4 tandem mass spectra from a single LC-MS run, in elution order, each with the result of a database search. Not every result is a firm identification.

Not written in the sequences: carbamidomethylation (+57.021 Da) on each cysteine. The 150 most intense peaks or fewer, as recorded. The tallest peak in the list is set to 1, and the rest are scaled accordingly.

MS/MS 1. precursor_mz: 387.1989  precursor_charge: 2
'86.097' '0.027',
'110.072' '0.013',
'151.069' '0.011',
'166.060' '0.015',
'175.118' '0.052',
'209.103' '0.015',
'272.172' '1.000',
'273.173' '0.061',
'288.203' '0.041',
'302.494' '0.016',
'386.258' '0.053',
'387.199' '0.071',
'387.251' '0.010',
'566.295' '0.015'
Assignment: unassigned

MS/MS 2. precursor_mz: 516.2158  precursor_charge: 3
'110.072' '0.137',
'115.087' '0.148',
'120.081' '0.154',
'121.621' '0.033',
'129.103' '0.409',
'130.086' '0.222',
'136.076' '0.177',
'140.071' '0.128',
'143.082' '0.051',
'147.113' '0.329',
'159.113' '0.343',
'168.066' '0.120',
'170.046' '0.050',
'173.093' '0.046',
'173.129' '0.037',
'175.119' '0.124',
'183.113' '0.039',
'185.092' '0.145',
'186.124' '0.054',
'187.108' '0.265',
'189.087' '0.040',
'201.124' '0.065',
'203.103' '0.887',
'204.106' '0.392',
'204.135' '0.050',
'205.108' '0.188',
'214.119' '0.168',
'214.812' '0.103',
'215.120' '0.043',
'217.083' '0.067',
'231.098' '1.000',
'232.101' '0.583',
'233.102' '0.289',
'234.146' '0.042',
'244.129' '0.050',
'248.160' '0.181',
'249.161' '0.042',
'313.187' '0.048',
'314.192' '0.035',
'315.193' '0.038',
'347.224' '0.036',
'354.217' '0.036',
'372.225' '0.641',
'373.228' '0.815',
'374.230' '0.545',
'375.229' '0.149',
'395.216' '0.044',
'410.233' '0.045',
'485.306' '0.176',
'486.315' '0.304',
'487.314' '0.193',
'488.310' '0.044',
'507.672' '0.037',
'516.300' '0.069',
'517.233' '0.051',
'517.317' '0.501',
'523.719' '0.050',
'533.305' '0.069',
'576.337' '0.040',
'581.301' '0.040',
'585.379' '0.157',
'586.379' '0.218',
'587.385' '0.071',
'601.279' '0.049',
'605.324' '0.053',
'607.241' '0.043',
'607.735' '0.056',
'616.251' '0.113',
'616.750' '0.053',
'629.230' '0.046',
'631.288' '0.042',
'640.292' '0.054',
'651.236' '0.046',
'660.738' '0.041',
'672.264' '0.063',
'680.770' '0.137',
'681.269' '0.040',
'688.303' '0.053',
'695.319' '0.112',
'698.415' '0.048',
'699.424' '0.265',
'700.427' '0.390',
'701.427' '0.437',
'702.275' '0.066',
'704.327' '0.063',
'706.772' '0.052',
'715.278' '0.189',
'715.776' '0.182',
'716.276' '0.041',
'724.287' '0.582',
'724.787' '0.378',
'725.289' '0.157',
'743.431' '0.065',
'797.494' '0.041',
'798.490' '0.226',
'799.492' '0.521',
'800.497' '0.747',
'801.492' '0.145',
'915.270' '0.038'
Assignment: VSEADSSNADWVTK and a calcium ion in place of two protons (+37.947 Da), position not fixed by the fragments
Est. probability: 0.90
Protein's organism: Homo sapiens
Marked peaks: 724.287 y13^2 | 129.103 y1-H2O | 724.787 y13^2 iso1 | 159.113 a2 | 147.113 y1 | 187.108 b2 | 130.086 y1-NH3 | 715.278 y13-H2O^2 | 715.776 y13-H2O^2 iso1 | 248.160 y2 | 725.289 y13^2 iso2 | 680.770 y12^2 | 616.251 y11^2 | 533.305 y4 | 672.264 y12-NH3^2 | 607.735 y11-NH3^2 | 616.750 y11^2 iso1 | 607.241 y11-H2O^2 | 249.161 y2 iso1 | 716.276 y13-H2O^2 iso2 | 681.269 y12^2 iso1 | 347.224 y3

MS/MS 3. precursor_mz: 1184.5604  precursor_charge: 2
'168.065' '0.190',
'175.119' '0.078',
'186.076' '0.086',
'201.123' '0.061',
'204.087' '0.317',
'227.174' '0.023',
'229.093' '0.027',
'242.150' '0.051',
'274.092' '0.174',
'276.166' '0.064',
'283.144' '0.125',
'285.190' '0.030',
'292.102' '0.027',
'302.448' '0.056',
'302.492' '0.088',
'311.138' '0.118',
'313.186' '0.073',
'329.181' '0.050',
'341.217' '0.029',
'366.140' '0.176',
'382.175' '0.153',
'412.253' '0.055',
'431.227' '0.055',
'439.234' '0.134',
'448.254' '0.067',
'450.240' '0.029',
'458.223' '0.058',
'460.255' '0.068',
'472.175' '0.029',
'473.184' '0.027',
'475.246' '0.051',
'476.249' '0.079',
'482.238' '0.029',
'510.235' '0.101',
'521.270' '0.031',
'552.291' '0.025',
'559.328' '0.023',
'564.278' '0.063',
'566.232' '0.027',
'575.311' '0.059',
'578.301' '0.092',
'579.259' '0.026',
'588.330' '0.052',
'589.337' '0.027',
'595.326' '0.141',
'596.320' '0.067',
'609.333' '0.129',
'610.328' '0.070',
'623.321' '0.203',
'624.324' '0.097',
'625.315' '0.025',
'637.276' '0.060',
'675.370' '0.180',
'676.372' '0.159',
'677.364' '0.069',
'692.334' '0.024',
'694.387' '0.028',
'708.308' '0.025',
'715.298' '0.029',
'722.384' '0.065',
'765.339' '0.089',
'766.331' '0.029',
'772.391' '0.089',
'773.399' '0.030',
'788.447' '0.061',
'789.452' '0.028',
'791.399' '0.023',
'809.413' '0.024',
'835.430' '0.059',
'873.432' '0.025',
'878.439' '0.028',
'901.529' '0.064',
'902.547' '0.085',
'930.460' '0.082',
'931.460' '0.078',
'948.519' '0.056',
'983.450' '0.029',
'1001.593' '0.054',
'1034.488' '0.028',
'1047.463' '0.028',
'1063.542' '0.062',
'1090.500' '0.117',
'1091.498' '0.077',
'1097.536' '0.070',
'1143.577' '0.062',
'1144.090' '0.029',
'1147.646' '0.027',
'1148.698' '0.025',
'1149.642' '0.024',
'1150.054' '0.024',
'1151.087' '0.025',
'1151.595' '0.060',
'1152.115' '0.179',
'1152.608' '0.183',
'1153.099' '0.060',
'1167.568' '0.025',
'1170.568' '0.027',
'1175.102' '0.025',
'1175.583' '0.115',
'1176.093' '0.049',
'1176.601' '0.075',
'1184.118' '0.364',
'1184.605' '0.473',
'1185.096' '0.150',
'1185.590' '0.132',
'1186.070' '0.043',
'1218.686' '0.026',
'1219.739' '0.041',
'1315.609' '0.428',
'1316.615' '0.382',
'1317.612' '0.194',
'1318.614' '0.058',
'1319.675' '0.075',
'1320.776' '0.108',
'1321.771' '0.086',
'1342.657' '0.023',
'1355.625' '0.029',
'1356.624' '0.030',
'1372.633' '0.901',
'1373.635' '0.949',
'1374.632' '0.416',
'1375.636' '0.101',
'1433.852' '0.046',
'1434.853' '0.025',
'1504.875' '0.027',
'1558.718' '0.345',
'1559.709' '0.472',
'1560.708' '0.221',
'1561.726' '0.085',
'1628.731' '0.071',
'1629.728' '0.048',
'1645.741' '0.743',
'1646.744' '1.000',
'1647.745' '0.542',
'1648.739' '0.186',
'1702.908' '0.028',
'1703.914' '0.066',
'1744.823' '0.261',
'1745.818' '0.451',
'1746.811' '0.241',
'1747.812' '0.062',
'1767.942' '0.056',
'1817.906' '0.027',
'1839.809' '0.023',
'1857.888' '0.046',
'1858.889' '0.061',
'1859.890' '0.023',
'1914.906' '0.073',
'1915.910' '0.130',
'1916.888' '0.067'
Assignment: FYAAGLVSWGPQCGTYGLYTR selected as M+1
Est. probability: 0.90
Matched intensity: 61%
Bonds covered: 17 of 20
Protein's organism: Homo sapiens
Order not fixed by the main ion series: F1-Y2, P11-Q12, G17-L18
Marked peaks: 1646.744 y14 iso1 | 1373.635 y12 iso1 | 1372.633 y12 | 1645.741 y14 | 1647.745 y14 iso2 | 1559.709 y13 iso1 | 1745.818 y15 iso1 | 1315.609 y11 | 1374.632 y12 iso2 | 1316.615 y11 iso1 | 1558.718 y13 | 1744.823 y15 | 1746.811 y15 iso2 | 1560.708 y13 iso2 | 623.321 b6 | 1317.612 y11 iso2 | 1648.739 y14 iso3 | 382.175 b3 | 595.326 a6 | 439.234 y3 | 1915.910 y17 iso1 | 609.333 y5 | 283.144 a2 | 311.138 b2 | 1090.500 y9 | 510.235 b5 | 1375.636 y12 iso3 | 624.324 b6 iso1 | 772.391 y6 | 930.460 y8 | 931.460 y8 iso1 | 175.119 y1 | 1091.498 y9 iso1 | 313.186 internal AAGL | 1914.906 y17 | 1628.731 y14-NH3 | 722.384 b7 | 276.166 y2 | 1747.812 y15 iso3 | 1858.889 y16 iso1 | 1318.614 y11 iso3 | 242.150 internal AGL | 1629.728 y14-NH3 iso1 | 1857.888 y16 | 773.399 y6 iso1 | 1356.624 y12-NH3 iso1 | 1355.625 y12-NH3 | 341.217 internal AGLV | 482.238 a5 | 694.387 a7 | 873.432 y7 | 809.413 b8 | 791.399 b8-H2O | 1859.890 y16 iso2

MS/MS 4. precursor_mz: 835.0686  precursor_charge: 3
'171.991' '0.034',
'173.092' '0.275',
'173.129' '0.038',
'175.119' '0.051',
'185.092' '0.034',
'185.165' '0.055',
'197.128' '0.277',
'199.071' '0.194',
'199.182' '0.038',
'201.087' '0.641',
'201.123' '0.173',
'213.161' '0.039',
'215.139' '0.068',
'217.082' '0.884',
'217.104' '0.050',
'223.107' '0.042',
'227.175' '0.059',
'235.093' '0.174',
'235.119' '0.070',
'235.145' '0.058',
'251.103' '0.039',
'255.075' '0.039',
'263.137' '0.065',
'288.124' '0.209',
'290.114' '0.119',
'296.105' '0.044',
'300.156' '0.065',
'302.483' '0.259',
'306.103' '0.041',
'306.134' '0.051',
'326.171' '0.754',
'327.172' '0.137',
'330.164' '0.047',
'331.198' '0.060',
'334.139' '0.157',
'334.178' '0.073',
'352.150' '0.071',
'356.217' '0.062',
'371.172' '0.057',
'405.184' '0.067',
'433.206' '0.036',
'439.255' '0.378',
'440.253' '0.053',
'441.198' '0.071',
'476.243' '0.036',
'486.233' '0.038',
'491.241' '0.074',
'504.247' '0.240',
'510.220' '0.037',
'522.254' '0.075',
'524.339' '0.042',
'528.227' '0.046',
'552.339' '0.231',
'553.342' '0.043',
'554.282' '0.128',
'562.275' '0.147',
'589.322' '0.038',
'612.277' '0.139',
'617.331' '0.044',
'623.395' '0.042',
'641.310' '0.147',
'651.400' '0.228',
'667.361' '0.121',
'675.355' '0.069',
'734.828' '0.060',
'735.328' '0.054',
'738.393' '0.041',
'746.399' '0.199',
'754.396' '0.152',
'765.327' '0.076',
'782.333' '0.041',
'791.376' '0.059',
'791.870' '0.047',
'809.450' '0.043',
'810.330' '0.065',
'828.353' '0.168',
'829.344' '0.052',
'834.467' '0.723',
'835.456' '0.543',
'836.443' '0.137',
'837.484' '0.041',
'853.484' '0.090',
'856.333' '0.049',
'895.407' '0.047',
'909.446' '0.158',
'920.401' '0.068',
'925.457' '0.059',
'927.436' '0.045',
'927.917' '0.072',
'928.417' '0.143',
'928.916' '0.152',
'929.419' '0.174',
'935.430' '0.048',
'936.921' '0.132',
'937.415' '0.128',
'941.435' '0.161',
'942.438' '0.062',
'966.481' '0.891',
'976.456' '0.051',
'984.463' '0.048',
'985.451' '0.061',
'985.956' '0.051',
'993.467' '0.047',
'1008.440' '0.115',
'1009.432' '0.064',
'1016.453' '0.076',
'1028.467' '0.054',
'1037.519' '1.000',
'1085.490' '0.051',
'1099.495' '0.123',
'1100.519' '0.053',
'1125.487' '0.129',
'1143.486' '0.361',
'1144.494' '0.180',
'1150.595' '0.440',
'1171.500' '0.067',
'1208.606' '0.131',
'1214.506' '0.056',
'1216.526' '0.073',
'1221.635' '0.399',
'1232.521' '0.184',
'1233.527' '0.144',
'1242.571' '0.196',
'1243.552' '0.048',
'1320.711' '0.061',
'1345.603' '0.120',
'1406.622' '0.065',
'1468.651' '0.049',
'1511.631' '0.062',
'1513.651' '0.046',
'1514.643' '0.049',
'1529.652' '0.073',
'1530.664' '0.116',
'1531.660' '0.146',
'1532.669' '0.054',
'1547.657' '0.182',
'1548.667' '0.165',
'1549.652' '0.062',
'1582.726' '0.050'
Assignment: SW[Dioxidation]VPHTFESELSDPVELLVAES
Est. probability: 0.35
Marked peaks: 217.082 y2-H2O | 288.124 y3-H2O | 1232.521 b10 | 1547.657 b13 | 235.093 y2 | 929.419 b16-H2O^2 iso3 | 1548.667 b13 iso1 | 928.916 b16-H2O^2 iso2 | 1531.660 b13-H2O iso2 | 1233.527 b10 iso1 | 928.417 b16-H2O^2 iso1 | 936.921 b16^2 | 1208.606 y21^2 | 937.415 b16^2 iso1 | 1345.603 b11 | 1530.664 b13-H2O iso1 | 765.327 b13-H2O^2 | 1016.453 b8 | 1529.652 b13-H2O | 927.917 b16-H2O^2 | 405.184 b3 | 1214.506 b10-H2O | 1532.669 b13-H2O iso3 | 306.134 y3 | 1085.490 b9-H2O | 984.463 b17-H2O^2 | 993.467 b17^2

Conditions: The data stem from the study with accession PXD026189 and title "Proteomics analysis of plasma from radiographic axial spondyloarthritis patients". Species: Homo sapiens. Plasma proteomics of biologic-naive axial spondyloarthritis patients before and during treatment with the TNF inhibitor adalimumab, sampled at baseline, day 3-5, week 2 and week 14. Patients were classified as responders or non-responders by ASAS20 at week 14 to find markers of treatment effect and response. Sample details: material: depleted plasma; treatment: adalimumab; clinical group: axial spondyloarthritis, responder. Peptides were generated by digestion with trypsin. MS instrument: Q Exactive HF.